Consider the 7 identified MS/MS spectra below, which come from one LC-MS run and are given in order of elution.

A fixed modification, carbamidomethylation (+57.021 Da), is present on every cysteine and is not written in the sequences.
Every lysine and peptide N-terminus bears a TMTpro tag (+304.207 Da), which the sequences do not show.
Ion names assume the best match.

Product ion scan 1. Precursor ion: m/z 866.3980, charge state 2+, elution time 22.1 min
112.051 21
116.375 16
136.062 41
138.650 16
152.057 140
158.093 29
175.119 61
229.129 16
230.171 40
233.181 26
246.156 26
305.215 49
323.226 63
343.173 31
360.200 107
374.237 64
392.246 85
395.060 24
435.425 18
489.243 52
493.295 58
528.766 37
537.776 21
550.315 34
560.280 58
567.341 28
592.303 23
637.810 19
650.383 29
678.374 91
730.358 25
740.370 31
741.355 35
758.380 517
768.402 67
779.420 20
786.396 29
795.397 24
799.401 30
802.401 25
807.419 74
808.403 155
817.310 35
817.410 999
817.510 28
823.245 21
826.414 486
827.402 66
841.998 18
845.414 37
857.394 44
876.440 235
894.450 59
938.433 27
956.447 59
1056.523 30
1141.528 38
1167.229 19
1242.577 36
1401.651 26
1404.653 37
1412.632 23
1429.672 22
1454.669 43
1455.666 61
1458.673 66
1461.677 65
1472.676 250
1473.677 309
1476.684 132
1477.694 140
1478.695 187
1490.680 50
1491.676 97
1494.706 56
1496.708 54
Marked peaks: 175.119 = y1 +R, 246.156 = y2 +A, 360.200 = y3 +N, 489.243 = y4 +E, 560.280 = y5 +A, 758.380 = y7 +PT, 392.246 = b1 +S, 493.295 = b2 +T, 550.315 = b3 +G, 678.374 = b4 +Q, 807.419 = b5 +E, 158.093 = y1-NH3, 229.129 = y2-NH3, 343.173 = y3-NH3, 740.370 = y7-H2O, 741.355 = y7-NH3, 827.402 = y8-H3PO4, 956.447 = y9-H3PO4, 1141.528 = y11-H3PO4, 1242.577 = y12-H3PO4, 876.440 = b6-H3PO4, 650.383 = a4, 779.420 = a5, 817.410 = parent-H3PO4++, 857.394 = parent-H2O++, 305.215 = intact tag
Assignment: STGQES[Phospho]PTAENAR
Posterior probability: 0.99
Theoretical neutral mass: 1730.7797 Da
Precursor error: +1.0 ppm
Source protein: Ribosomal biogenesis protein LAS1L (LAS1L, Q9Y4W2)
Location: 612-624
Termini: one end was not made by the enzyme

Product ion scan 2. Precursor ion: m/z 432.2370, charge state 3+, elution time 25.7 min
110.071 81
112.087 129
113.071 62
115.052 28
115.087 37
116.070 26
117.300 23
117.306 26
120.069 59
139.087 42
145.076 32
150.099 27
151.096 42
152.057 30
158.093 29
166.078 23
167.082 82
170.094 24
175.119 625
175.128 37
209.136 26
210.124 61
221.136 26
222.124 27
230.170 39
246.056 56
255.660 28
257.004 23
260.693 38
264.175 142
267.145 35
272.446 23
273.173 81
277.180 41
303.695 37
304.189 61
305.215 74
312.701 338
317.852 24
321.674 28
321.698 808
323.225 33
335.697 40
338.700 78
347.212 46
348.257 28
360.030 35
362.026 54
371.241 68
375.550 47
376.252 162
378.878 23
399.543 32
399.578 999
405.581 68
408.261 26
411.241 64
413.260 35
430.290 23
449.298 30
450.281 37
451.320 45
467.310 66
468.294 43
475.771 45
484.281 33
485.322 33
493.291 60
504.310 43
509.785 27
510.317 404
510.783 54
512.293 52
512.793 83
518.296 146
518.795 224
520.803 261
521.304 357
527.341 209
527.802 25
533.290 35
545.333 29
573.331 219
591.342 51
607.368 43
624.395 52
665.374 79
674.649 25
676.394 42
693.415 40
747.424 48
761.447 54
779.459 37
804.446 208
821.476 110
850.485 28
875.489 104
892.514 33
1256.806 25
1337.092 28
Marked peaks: 175.119 = y1 +R, 430.290 = y3 +VR, 527.341 = y4 +P, 264.175 = y4++, 624.395 = y5 +P, 312.701 = y5++, 376.252 = b1 +A, 504.310 = b3 +GA, 158.093 = y1-NH3, 413.260 = y3-NH3, 510.317 = y4-NH3, 255.660 = y4-NH3++, 607.368 = y5-NH3, 304.189 = y5-NH3++, 693.415 = y6-H3PO4, 347.212 = y6-H3PO4++, 821.476 = y8-H3PO4, 411.241 = y8-H3PO4++, 573.331 = b4-H3PO4, 348.257 = a1, 399.578 = parent-H3PO4+++, 450.281 = internal PPVR, 112.087 = imm(R-NH3), 305.215 = intact tag
Assignment: AGAS[Phospho]PPVRR
Posterior probability: 0.99
Theoretical neutral mass: 1293.6879 Da
Precursor error: +1.0 ppm
Source protein: Beta-2-syntrophin (SNTB2, Q13425)
Location: 107-115
Termini: one end was not made by the enzyme

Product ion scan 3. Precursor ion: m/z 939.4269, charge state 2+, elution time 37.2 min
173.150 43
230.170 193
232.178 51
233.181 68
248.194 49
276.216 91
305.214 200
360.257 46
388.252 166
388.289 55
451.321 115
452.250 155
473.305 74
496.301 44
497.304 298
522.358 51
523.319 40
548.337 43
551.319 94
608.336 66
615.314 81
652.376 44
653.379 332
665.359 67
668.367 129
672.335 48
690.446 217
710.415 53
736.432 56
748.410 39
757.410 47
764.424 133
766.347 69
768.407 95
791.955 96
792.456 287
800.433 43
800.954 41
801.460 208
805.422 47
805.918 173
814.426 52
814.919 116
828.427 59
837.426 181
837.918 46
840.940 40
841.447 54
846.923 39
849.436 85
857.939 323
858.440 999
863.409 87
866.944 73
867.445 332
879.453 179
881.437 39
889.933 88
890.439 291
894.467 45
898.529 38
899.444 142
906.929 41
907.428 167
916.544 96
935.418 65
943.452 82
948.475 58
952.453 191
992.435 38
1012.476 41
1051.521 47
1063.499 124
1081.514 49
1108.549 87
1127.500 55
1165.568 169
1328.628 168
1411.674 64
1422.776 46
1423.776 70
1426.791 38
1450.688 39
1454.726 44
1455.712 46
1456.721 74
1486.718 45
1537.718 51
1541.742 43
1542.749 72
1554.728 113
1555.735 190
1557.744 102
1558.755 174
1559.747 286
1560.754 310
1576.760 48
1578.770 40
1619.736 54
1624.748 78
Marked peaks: 653.379 = y3 +KDS, 768.407 = y4 +D, 452.250 = b1 +M[Oxidation], 615.314 = b2 +Y, 672.335 = b3 +G, 828.427 = b5 +GV, 943.452 = b6 +D, 837.426 = y5-H3PO4, 952.453 = y6-H3PO4, 1051.521 = y7-H3PO4, 1108.549 = y8-H3PO4, 1165.568 = y9-H3PO4, 1328.628 = y10-H3PO4, 551.319 = b2-CH4SO, 608.336 = b3-CH4SO, 665.359 = b4-CH4SO, 764.424 = b5-CH4SO, 879.453 = b6-CH4SO, 1012.476 = b7-H3PO4, 1127.500 = b8-H3PO4, 837.918 = b10-H3PO4++, 800.433 = a5, 890.439 = parent-H3PO4++, 907.428 = parent-CH4SO++, 305.214 = intact tag
Assignment: M[Oxidation]YGGVDS[Phospho]DKDS
Posterior probability: 0.99
Theoretical neutral mass: 1876.8411 Da
Precursor error: -1.0 ppm
Source protein: Cadherin-6 (CDH6, P55285)
Location: 780-790
Termini: one end was not made by the enzyme

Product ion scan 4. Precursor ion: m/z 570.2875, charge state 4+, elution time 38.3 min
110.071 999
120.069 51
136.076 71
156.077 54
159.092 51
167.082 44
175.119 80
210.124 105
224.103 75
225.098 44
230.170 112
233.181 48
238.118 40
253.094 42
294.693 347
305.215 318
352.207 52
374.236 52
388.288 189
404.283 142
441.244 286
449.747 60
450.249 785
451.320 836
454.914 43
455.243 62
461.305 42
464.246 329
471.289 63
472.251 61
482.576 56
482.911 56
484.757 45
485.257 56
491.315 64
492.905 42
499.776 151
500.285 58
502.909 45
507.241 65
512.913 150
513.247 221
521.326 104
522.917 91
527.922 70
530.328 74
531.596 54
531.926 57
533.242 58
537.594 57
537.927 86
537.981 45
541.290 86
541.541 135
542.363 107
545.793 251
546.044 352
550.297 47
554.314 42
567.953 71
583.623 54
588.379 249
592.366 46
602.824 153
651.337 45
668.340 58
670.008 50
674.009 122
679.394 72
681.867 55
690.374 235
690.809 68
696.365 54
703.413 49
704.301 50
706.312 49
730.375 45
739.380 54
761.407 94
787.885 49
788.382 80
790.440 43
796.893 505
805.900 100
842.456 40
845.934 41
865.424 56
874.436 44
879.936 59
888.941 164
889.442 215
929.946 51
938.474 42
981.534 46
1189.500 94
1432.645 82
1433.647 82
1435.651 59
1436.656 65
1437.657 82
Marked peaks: 451.320 = y1 +K, 588.379 = y2 +H, 294.693 = y2++, 703.413 = y3 +D, 352.207 = y3++, 790.440 = y4 +S, 404.283 = b1 +V, 491.315 = b2 +S, 592.366 = b3 +T, 679.394 = b4 +S, 842.456 = b5 +Y, 888.941 = y12-H3PO4++, 981.534 = b6-NH3, 602.824 = b8-H3PO4++, 739.380 = b10-H3PO4++, 796.893 = b11-H3PO4++, 865.424 = b12-H3PO4++, 545.793 = parent-H3PO4++++, 110.071 = imm(H), 136.076 = imm(Y), 159.092 = imm(W), 305.215 = intact tag, 546.044 = parent-H3PO4++++ iso1, 889.442 = y12-H3PO4++ iso1
Assignment: VSTSYRHS[Phospho]WSDHK
Posterior probability: 0.98
Theoretical neutral mass: 2277.1189 Da
Precursor error: +0.9 ppm
Source protein: Membrane-associated guanylate kinase, WW and PDZ domain-containing protein 3 (MAGI3, Q5TCQ9)
Location: 984-996
Termini: one end was not made by the enzyme

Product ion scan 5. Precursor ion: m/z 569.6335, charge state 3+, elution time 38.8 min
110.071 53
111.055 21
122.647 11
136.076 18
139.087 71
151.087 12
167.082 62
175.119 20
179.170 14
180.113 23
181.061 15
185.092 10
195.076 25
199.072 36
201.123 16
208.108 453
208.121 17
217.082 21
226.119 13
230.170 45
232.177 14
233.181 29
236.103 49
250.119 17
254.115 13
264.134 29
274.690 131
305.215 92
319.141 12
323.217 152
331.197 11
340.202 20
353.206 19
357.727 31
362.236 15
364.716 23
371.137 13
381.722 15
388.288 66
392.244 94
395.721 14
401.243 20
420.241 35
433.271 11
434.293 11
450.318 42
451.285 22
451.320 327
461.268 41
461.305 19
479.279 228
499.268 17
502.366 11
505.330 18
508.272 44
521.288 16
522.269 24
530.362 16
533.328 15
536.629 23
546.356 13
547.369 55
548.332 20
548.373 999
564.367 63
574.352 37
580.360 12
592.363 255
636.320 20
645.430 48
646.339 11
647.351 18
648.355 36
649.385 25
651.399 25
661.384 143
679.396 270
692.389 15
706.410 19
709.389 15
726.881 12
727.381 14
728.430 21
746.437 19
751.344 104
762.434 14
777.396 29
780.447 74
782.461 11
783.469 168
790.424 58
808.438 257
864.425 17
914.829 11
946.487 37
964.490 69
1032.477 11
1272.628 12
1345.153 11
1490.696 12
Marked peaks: 451.320 = y1 +K, 548.373 = y2 +P, 274.690 = y2++, 645.430 = y3 +P, 323.217 = y3++, 392.244 = b1 +S, 479.279 = b2 +S, 592.363 = b3 +L, 679.396 = b4 +S, 808.438 = b5 +E, 434.293 = y1-NH3, 530.362 = y2-H2O, 357.727 = y4-H3PO4++, 401.243 = y5-H3PO4++, 461.268 = b2-H2O, 574.352 = b3-H2O, 661.384 = b4-H2O, 790.424 = b5-H2O, 964.490 = b7-H3PO4, 451.285 = a2, 564.367 = a3, 651.399 = a4, 780.447 = a5, 199.072 = internal SE-H2O, 201.123 = internal SL, 217.082 = internal SE, 305.215 = intact tag
Assignment: SSLSESS[Phospho]PPK
Posterior probability: 0.98
Theoretical neutral mass: 1705.8785 Da
Precursor error: +0.1 ppm
Source protein: LIM domain and actin-binding protein 1 (LIMA1, Q9UHB6)
Location: 368-377
Termini: one end was not made by the enzyme

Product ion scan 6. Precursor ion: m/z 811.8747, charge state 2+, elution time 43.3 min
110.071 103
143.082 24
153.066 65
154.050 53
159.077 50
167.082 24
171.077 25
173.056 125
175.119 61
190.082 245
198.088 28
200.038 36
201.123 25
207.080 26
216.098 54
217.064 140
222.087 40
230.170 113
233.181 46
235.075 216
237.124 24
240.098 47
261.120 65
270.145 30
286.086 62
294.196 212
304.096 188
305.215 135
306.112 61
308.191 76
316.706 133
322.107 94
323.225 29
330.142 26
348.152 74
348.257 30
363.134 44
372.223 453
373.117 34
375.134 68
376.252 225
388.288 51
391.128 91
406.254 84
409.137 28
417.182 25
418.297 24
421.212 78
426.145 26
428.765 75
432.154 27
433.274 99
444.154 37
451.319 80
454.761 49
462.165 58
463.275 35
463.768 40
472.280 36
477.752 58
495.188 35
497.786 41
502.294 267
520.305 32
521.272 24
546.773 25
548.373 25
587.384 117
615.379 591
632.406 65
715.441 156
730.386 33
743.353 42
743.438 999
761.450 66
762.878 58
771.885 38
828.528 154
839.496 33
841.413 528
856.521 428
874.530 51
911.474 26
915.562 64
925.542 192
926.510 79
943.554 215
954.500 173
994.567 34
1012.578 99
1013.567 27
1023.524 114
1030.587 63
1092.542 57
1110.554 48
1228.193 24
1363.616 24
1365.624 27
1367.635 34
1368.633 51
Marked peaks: 190.082 = y2 +GN, 261.120 = y3 +A, 348.152 = y4 +S, 495.188 = y5 +M[Oxidation], 376.252 = b1 +A, 433.274 = b2 +G, 841.413 = b5 +S[Phospho]LQ, 954.500 = b6 +L, 173.056 = y2-NH3, 330.142 = y4-H2O, 502.294 = b3-H3PO4, 615.379 = b4-H3PO4, 743.438 = b5-H3PO4, 856.521 = b6-H3PO4, 943.554 = b7-H3PO4, 1023.524 = b7-H2O, 1030.587 = b8-H3PO4, 1110.554 = b8-H2O, 348.257 = a1, 926.510 = a6, 159.077 = internal SA, 198.088 = internal SAG-H2O, 201.123 = internal LS, 207.080 = internal SM[Oxidation]-CO, 216.098 = internal SAG, 217.064 = internal SM[Oxidation]-H2O, 235.075 = internal SM[Oxidation], 304.096 = internal SSM[Oxidation]-H2O, 306.112 = internal M[Oxidation]SA, 322.107 = internal SSM[Oxidation], 363.134 = internal M[Oxidation]SAG, 409.137 = internal SSM[Oxidation]S, 305.215 = intact tag
Assignment: AGS[Phospho]LQLSSM[Oxidation]SAGN
Posterior probability: 0.99
Theoretical neutral mass: 1621.7343 Da
Precursor error: +0.3 ppm
Source protein: Cordon-bleu protein-like 1 (COBLL1, Q53SF7)
Location: 342-354
Termini: one end was not made by the enzyme

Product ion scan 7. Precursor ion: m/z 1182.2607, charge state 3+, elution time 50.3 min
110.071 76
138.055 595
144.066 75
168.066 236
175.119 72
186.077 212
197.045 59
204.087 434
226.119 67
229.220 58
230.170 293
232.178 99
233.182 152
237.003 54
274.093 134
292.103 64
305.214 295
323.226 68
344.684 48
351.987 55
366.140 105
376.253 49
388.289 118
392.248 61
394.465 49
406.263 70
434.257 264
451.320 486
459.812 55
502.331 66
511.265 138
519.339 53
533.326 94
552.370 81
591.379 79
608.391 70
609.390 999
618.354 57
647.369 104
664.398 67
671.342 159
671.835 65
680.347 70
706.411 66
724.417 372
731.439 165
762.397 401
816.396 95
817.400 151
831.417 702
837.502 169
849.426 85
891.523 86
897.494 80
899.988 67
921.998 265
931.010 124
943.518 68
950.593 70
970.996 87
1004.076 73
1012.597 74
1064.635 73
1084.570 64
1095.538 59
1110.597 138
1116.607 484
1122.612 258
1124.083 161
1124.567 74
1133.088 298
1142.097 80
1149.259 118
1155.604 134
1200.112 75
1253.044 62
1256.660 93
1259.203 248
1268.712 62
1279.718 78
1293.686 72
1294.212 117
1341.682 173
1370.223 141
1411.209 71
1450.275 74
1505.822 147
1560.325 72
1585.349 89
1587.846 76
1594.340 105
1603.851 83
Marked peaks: 451.320 = y1 +K, 552.370 = y2 +T, 609.390 = y3 +G, 724.417 = y4 +D, 837.502 = y5 +I, 950.593 = y6 +L, 1064.635 = y7 +N, 1279.718 = y9 +SQ, 1505.822 = y11 +PE, 434.257 = b1 +E, 533.326 = b2 +V, 647.369 = b3 +N, 762.397 = b4 +D, 591.379 = y3-H2O, 706.411 = y4-H2O, 1004.076 = y13-H3PO4++, 1259.203 = y18-H3PO4++, 831.417 = b5-H3PO4, 1084.570 = b7-H3PO4, 1155.604 = b8-H3PO4, 1341.682 = b10-H3PO4, 671.342 = b10-H3PO4++, 970.996 = b12-H3PO4++, 406.263 = a1, 1149.259 = parent-H3PO4+++, 511.265 = internal PRAAD, 305.214 = intact tag
Assignment: EVNDS[Phospho]PRAADKS[Phospho]PESQNLIDGTK isolated at M+1
Posterior probability: 0.99
Theoretical neutral mass: 3542.7477 Da
Source protein: Zinc finger protein 532 (ZNF532, Q9HCE3)
Location: 303-325

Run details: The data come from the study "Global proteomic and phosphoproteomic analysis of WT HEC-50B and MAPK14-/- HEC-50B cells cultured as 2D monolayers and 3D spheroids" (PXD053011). The sample derives from Homo sapiens. Proteolysis was carried out with trypsin. The spectra come from Orbitrap Exploris 480, and fragmentation was by HCD.